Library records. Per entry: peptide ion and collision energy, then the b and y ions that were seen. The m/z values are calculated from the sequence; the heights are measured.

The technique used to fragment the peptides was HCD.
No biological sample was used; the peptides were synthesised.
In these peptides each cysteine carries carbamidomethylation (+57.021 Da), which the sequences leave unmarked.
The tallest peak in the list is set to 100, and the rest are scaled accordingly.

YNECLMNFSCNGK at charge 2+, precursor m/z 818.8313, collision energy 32
147.113 6 y1
204.134 21 y2
278.114 82 b2
318.177 33 y3
407.156 50 b3
478.208 40 y4
565.240 87 y5
567.187 13 b4
615.757 3 y10(2+)
680.271 7 b5
712.308 58 y6
826.351 83 y7
957.392 100 y8
1070.476 45 y9
1230.506 41 y10
1359.549 28 y11
1473.592 4 y12

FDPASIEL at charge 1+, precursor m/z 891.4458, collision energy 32
132.102 6 y1
261.145 28 y2
263.103 37 b2
360.155 43 b3
374.229 9 y3
431.193 49 b4
518.225 100 b5
629.350 99 y6
631.309 60 b6
760.351 38 b7

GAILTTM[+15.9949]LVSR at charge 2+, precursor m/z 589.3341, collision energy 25
129.066 1 b2
175.119 6 y1
242.150 71 b3
262.151 30 y2
355.234 15 b4
361.219 9 y3
361.697 3 y6(2+)
412.221 4 y7(2+)
456.282 10 b5
468.763 21 y8(2+)
474.303 8 y4
525.305 11 y9(2+)
557.329 4 b6
621.339 12 y5
704.365 3 b7
722.387 40 y6
817.449 1 b8
823.434 100 y7
916.517 6 b9
936.518 51 y8
1049.602 2 y9

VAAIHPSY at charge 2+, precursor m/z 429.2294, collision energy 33
171.113 75 b2
182.081 29 y1
242.150 11 b3
269.113 23 y2
366.166 100 y3
492.293 3 b5
503.225 36 y4
616.309 10 y5
687.346 50 y6
758.383 75 y7

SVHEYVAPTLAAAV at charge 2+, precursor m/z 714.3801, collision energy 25
118.086 3 y1
189.123 11 y2
260.160 4 y3
331.198 3 y4
442.219 2 b8(2+)
453.209 2 b4
492.743 6 b9(2+)
549.285 45 b10(2+)
584.803 100 b11(2+)
616.273 3 b5
620.322 49 b12(2+)
642.382 3 y7
655.841 15 b13(2+)
715.341 7 b6
786.378 16 b7
984.479 10 b9
1097.563 6 b10
1168.600 7 b11
1239.637 6 b12

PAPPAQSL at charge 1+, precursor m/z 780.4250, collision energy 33
169.097 4 b2
266.150 6 b3
434.240 2 b5
515.282 9 y5
562.298 3 b6
612.335 100 y6
683.372 2 y7

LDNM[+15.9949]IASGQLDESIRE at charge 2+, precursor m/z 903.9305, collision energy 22
229.118 2 b2
304.162 38 y2
343.161 13 b3
417.246 11 y3
490.197 60 b4
504.278 34 y4
603.281 48 b5
633.320 22 y5
674.318 30 b6
732.854 6 y13(2+)
748.347 35 y6
761.350 13 b7
789.875 34 y14(2+)
818.371 4 b8
830.404 30 b15(2+)
847.388 4 y15(2+)
861.431 30 y7
946.430 13 b9
989.490 13 y8
1046.511 53 y9
1059.514 12 b10
1133.543 83 y10
1174.541 8 b11
1204.580 100 y11
1303.583 8 b12
1317.664 20 y12
1390.615 3 b13
1464.700 3 y13
1503.700 4 b14

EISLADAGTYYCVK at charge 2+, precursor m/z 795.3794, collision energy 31
147.113 30 y1
243.134 41 b2
246.181 14 y2
330.166 39 b3
406.212 71 y3
443.250 6 b4
514.287 4 b5
569.275 64 y4
629.314 5 b6
732.339 38 y5
833.386 26 y6
890.408 86 y7
961.445 84 y8
1021.484 3 b10
1076.472 100 y9
1147.509 100 y10
1260.593 22 y11
1347.625 53 y12

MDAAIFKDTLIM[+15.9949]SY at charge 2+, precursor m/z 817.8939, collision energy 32
182.081 83 y1
247.075 12 b2
269.113 99 y2
318.112 22 b3
389.149 26 b4
416.149 100 y3
497.239 10 b9(2+)
502.233 26 b5
529.233 12 y4
553.781 9 b10(2+)
610.323 4 b11(2+)
649.301 21 b6
727.357 9 b13(2+)
752.374 4 y13(2+)
777.396 15 b7
892.423 17 b8
986.486 19 y8
993.471 40 b9
1106.555 70 b10
1133.555 20 y9
1219.639 41 b11
1366.675 8 b12

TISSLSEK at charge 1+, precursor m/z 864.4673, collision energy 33
147.113 20 y1
215.139 54 b2
276.155 18 y2
302.171 17 b3
363.187 100 y3
389.203 23 b4
476.271 34 y4
502.287 6 b5
563.304 48 y5
589.319 7 b6
650.336 92 y6
763.420 7 y7

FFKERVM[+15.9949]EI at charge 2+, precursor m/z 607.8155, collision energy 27
132.102 3 y1
261.145 3 y2
295.144 25 b2
354.695 1 b5(2+)
408.180 8 y3
423.239 4 b3
460.747 82 y7(2+)
477.747 21 b7(2+)
507.248 3 y4
534.281 62 y8(2+)
542.268 49 b8(2+)
552.282 8 b4
663.349 17 y5
708.383 8 b5
792.392 55 y6
807.451 13 b6
920.487 100 y7
954.487 16 b7
1067.555 10 y8
1083.529 4 b8

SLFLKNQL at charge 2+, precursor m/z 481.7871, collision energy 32
132.102 18 y1
201.123 100 b2
260.160 6 y2
348.192 28 b3
374.203 24 y3
381.729 6 y6(2+)
461.276 3 b4
502.298 82 y4
589.371 1 b5
615.382 47 y5
703.414 5 b6
762.451 52 y6
831.472 4 b7